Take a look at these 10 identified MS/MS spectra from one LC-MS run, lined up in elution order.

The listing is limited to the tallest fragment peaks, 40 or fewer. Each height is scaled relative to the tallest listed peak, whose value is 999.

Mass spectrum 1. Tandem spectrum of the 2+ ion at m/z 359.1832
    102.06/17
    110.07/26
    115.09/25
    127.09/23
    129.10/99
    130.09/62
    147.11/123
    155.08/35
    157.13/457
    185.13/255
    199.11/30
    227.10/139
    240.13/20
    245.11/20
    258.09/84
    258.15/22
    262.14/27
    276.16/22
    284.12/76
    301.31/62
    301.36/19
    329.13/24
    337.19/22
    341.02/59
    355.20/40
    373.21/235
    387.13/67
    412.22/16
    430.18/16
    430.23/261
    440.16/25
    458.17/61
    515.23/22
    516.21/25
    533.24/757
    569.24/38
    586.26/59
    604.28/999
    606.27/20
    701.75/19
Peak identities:
147.11,y1 +K
276.16,y2 +E
533.24,y5 +PGC
604.28,y6 +A
185.13,b2 +LA
129.10,y1-18
130.09,y1-17
258.15,y2-18
515.23,y5-18
516.21,y5-17
586.26,y6-18
157.13,a2
127.09,internal-PG-28
155.08,internal-PG
258.09,internal-PGC
329.13,internal-APGC
387.13,internal-PGCE
102.06,immonium E
Candidates, best first:
1. LAPGCEK (highly likely)
Modified residues: none
Share of listed intensity explained: 71%
Cleavages seen: 4 of 6
Protein: Tyrosine-protein kinase Tec (Tec, P24604)
Species: Mus musculus
Measured neutral mass: 716.352 Da
Order not fixed by the main ion series: P3-C5

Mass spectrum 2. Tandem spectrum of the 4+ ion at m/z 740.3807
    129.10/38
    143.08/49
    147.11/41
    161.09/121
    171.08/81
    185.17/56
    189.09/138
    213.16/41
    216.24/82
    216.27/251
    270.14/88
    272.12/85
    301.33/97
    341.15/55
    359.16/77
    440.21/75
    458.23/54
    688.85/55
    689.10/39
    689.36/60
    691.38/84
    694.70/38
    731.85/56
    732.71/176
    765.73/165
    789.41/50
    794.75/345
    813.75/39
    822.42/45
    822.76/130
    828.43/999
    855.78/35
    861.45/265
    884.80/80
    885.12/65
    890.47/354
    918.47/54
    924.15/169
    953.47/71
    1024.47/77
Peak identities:
694.70,y18^3
732.71,y19^3 +N
765.73,y20^3 +V
794.75,y21^3 +S
828.43,y22^3 +T
861.45,y23^3 +V
890.47,y24^3 +S
924.15,y25^3 +T
189.09,b2 +TS
171.08,b2-18
272.12,b3-18
359.16,b4-18
458.23,b5-18
161.09,a2
Candidates, best first:
1. TSTSVTSVNQASTSRLEGLQSENHRLR (highly likely)
Modified residues: none
Share of listed intensity explained: 63%
Cleavages seen: 8 of 26
Protein: Gamma-aminobutyric acid type B receptor subunit 2 (Gabbr2, Q80T41)
Species: Mus musculus
Measured neutral mass: 2957.494 Da
Order not fixed by the main ion series: T1-S2, Q10-R27

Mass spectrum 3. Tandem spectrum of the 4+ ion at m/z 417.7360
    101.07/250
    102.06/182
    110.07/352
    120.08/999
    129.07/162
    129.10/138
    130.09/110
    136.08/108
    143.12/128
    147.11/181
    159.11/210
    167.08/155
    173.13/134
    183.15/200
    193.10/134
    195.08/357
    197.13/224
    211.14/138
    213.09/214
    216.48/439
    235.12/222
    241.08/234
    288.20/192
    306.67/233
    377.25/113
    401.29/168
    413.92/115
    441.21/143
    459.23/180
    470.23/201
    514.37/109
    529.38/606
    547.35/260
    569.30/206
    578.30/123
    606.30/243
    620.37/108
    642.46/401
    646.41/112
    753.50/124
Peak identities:
147.11,y1 +K
529.38,y4 +LLR
642.46,y5 +L
620.37,y10^2
413.92,y10^3
129.10,y1-18
130.09,y1-17
753.50,y6-17
377.25,y6-17^2
241.08,b2-18
102.06,a1
101.07,immonium Q
110.07,immonium H
120.08,immonium F
Candidates, best first:
1. EEGIHQGFQLLLRK (highly likely)
Modified residues: none
Share of listed intensity explained: 44%
Cleavages seen: 4 of 13
Protein: Leukocyte elastase inhibitor (Serpinb9, O08797)
Species: Mus musculus
Measured neutral mass: 1666.915 Da
Order not fixed by the main ion series: E1-I4, H5-Q9, L11-R13

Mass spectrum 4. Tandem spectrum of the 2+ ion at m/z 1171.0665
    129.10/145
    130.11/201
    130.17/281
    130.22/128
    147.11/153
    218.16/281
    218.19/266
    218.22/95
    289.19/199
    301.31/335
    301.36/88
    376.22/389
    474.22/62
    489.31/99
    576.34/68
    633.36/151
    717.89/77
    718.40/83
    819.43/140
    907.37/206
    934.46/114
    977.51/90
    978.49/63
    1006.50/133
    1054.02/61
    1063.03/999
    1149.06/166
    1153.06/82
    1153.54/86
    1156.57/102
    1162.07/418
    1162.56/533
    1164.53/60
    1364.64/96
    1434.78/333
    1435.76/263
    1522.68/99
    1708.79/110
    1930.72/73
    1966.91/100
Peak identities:
147.11,y1 +K
289.19,y3 +AA
376.22,y4 +S
489.31,y5 +L
576.34,y6 +S
633.36,y7 +G
819.43,y8 +W
977.51,y10 +GT
1434.78,y14
717.89,y14^2
934.46,y19^2
1006.50,y21^2 +GS
1063.03,y22^2 +L
474.22,b5
907.37,b10
1164.53,b12 +TR
1364.64,b14 +SL
1522.68,b16 +GT
1708.79,b17 +W
129.10,y1-18
1054.02,y22-18^2
1162.07,precursor-18^2
1162.56,precursor-17^2
Candidates, best first:
1. TDLGSSSSGDTRSLGTWGSLSAAK (almost certain)
Modified residues: none
Share of listed intensity explained: 64%
Cleavages seen: 13 of 23
Protein: G protein-regulated inducer of neurite outgrowth 1 (Gprin1, Q3UNH4)
Species: Mus musculus
Measured neutral mass: 2340.118 Da
Order not fixed by the main ion series: T1-D2, G4-S5, S6-D10, T11-R12, S13-L14, G15-T16

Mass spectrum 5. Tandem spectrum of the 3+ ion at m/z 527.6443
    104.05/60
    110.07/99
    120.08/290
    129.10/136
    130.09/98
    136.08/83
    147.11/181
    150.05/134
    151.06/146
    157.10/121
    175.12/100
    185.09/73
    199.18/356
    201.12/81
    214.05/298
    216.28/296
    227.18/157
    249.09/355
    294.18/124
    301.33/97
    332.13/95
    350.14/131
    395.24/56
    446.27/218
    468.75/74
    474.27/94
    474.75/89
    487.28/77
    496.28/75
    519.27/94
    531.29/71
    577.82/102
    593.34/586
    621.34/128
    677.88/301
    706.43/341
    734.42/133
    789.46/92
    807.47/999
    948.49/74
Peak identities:
147.11,y1 +K
294.18,y2 +F
577.82,y9^2
621.34,y10^2 +S
677.88,y11^2 +L
734.42,y12^2 +L
227.18,b2 +IL
129.10,y1-18
130.09,y1-17
446.27,b8-17^2
199.18,a2
110.07,immonium H
120.08,immonium F
Candidates, best first:
1. ILLSPERVHEIFK (almost certain)
Modified residues: none
Share of listed intensity explained: 33%
Cleavages seen: 6 of 12
Protein: DNA-directed RNA polymerase II subunit RPB1 (Polr2a, P08775)
Species: Mus musculus
Measured neutral mass: 1579.911 Da
Order not fixed by the main ion series: P5-I11

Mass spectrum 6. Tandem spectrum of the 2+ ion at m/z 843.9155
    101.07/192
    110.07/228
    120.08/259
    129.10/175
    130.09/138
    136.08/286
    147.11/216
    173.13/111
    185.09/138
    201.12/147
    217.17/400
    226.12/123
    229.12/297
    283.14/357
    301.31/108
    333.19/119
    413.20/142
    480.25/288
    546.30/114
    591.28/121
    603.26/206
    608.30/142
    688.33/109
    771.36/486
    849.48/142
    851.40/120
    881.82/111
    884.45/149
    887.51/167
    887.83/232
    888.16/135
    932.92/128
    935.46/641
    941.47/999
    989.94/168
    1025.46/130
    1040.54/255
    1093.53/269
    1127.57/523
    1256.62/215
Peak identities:
147.11,y1 +K
480.25,y4 +GFE
608.30,y5 +Q
771.36,y6 +Y
884.45,y7 +I
941.47,y8 +G
1040.54,y9 +V
1127.57,y10 +S
1256.62,y11 +E
229.12,b2 +LD
129.10,y1-18
130.09,y1-17
591.28,y5-17
413.20,b4-18
201.12,a2
101.07,immonium Q
120.08,immonium F
136.08,immonium Y
Candidates, best first:
1. LDTTESVGIYQGFEK (almost certain)
Modified residues: none
Share of listed intensity explained: 54%
Cleavages seen: 10 of 14
Protein: Protein kinase C delta type (Prkcd, P28867)
Species: Mus musculus
Measured neutral mass: 1685.816 Da
Order not fixed by the main ion series: L1-D2, G12-E14

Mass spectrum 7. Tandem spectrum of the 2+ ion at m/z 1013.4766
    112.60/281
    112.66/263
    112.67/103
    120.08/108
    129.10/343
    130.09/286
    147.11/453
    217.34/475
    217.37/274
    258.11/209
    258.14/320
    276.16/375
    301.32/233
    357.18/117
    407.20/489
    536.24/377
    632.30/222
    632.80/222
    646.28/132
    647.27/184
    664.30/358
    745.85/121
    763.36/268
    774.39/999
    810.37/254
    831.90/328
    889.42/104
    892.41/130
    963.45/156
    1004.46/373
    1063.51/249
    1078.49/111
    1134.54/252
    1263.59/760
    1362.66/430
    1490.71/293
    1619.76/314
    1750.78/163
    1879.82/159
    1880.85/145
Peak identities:
147.11,y1 +K
276.16,y2 +E
407.20,y3 +M
536.24,y4 +E
664.30,y5 +Q
763.36,y6 +V
892.41,y7 +E
963.45,y8 +A
774.39,y13^2
831.90,y14^2 +D
889.42,y15^2 +D
1063.51,b9
1134.54,b10 +A
1263.59,b11 +E
632.30,b11^2
1362.66,b12 +V
1490.71,b13 +Q
745.85,b13^2
1619.76,b14 +E
810.37,b14^2
1750.78,b15 +M
1879.82,b16 +E
129.10,y1-18
130.09,y1-17
258.14,y2-18
646.28,y5-18
647.27,y5-17
1004.46,precursor-18^2
258.11,internal-QE
357.18,internal-EVQ
120.08,immonium F
632.80,b11^2 isotope
Candidates, best first:
1. FTDDLRESVAEVQEMEK (almost certain)
Modified residues: none
Share of listed intensity explained: 84%
Cleavages seen: 11 of 16
Protein: IQ motif and SEC7 domain-containing protein 1 (Iqsec1, Q8R0S2)
Species: Mus musculus
Measured neutral mass: 2024.939 Da
Order not fixed by the main ion series: F1-T2, L5-V9

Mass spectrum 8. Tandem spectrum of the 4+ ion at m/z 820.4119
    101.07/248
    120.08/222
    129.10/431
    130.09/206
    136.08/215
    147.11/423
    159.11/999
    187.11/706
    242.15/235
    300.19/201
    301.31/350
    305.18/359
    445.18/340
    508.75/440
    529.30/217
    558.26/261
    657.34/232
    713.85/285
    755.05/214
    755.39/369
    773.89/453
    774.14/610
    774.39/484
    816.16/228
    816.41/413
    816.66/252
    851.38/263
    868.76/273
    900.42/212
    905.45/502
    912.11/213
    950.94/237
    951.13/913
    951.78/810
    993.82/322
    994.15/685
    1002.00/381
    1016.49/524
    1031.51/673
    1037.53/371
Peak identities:
147.11,y1 +K
305.18,y3 +SA
1016.49,y9
508.75,y9^2
905.45,y23^3
951.13,y24^3 +H
993.82,y25^3 +Q
1031.51,y26^3 +L
773.89,y26^4
187.11,b2 +SV
300.19,b3 +L
755.05,b19^3
868.76,b22^3 +PED
129.10,y1-18
130.09,y1-17
529.30,y5-17
159.11,a2
816.16,precursor-17^4
242.15,internal-LQ
101.07,immonium Q
755.39,b19^3 isotope
774.14,y26^4 isotope
774.39,y26^4 2nd isotope
994.15,y25^3 isotope
Candidates, best first:
1. SVLQHLEMELNRWRNGEAVPEDEQISAK (highly likely)
Modified residues: none
Share of listed intensity explained: 68%
Cleavages seen: 8 of 27
Measured neutral mass: 3277.618 Da
Order not fixed by the main ion series: S1-V2, L6-V19, P20-D22, E23-I25, S26-A27

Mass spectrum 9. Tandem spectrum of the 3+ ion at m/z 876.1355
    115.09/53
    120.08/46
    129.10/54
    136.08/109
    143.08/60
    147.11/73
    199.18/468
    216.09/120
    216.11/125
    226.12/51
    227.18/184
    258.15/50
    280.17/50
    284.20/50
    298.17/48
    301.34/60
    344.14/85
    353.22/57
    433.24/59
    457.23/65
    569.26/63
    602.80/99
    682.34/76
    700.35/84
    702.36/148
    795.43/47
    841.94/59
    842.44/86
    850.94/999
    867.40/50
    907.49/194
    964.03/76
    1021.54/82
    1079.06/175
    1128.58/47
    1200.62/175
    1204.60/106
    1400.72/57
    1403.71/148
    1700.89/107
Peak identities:
147.11,y1 +K
433.24,y4 +GTQ
1403.71,y13
702.36,y13^2
1700.89,y16 +PSL
850.94,y16^2
907.49,y17^2 +L
964.03,y18^2 +L
1021.54,y19^2 +D
1079.06,y20^2 +D
1128.58,y21^2 +V
1200.62,y23^2 +GS
227.18,b2 +LI
284.20,b3 +G
700.35,b7
129.10,y1-18
258.15,y2-17
841.94,y16-18^2
353.22,b4-18
682.34,b7-18
795.43,b8-18
199.18,a2
280.17,internal-LPS-18
298.17,internal-LPS
344.14,internal-DDL
457.23,internal-DDLL
842.44,y16-18^2 isotope
Candidates, best first:
1. LIGSVDDLLPSLPASSRTEIEGTQK (highly likely)
Modified residues: none
Share of listed intensity explained: 79%
Cleavages seen: 11 of 24
Protein: Protein-tyrosine kinase 2-beta (Ptk2b, Q9QVP9)
Species: Mus musculus
Measured neutral mass: 2625.385 Da
Order not fixed by the main ion series: P10-L12, P13-E21, G22-Q24

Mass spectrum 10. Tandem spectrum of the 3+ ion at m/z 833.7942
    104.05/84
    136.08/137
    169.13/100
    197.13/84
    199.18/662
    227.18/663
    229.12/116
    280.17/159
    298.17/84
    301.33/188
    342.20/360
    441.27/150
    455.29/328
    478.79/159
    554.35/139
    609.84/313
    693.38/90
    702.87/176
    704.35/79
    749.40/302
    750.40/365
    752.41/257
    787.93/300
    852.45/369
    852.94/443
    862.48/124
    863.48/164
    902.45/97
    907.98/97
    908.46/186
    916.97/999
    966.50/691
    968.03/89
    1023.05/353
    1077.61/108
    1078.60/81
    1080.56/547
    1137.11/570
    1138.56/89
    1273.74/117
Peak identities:
478.79,y8^2
609.84,y10^2 +FD
702.87,y12^2 +AD
752.41,y13^2 +V
787.93,y14^2 +A
852.45,y15^2 +E
916.97,y16^2 +E
966.50,y17^2 +V
1023.05,y18^2 +L
1080.56,y19^2 +D
1137.11,y20^2 +L
227.18,b2 +IL
455.29,b4 +LD
908.46,y16-17^2
1077.61,b10-18
199.18,a2
229.12,internal-LD
342.20,internal-LLD
441.27,internal-LDLV
Candidates, best first:
1. ILLDLVEEAVADFDACIRLRPK (almost certain)
Modified residues: none
Share of listed intensity explained: 70%
Cleavages seen: 11 of 21
Measured neutral mass: 2498.361 Da
Order not fixed by the main ion series: A11-D12, F13-D14, A15-K22

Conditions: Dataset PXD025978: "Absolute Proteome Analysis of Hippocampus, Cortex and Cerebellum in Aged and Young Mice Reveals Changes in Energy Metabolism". The sample derives from Mus musculus. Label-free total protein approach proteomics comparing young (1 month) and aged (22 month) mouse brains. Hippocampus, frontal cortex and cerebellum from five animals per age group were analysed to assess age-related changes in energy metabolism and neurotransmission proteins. The proteins underwent trypsin digestion. The measurements used Q Exactive HF as the mass spectrometer and HCD for fragmentation.